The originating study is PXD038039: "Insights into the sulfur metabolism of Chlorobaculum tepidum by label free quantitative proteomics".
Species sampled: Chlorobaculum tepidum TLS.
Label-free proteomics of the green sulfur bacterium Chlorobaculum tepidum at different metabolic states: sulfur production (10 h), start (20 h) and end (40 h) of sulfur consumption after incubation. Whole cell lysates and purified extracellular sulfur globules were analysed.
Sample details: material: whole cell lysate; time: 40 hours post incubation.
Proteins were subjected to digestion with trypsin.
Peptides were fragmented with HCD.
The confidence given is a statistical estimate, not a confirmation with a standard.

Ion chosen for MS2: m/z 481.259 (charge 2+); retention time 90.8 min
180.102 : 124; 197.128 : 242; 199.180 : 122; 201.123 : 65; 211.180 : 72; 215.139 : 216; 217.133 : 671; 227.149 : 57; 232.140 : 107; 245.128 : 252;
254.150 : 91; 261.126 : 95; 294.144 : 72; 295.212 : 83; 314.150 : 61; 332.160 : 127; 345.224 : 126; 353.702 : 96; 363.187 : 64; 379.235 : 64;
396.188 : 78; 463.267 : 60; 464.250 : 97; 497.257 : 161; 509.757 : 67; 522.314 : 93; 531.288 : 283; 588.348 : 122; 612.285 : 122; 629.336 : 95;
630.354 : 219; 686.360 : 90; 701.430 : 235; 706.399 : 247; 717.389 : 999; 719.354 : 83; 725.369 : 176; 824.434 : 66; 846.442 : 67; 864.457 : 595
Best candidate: PFSVGEIGR (high)
Calculated mass: 960.5029 Da; Bonds covered: 6 of 8; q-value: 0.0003
Peak labels: 717.389 [y7], 217.133 [a2], 864.457 [y8], 531.288 [y5], 245.128 [b2], 630.354 [y6], 332.160 [b3], 345.224 [y3], 232.140 [y2], 846.442 [y8-H2O], 314.150 [b3-H2O]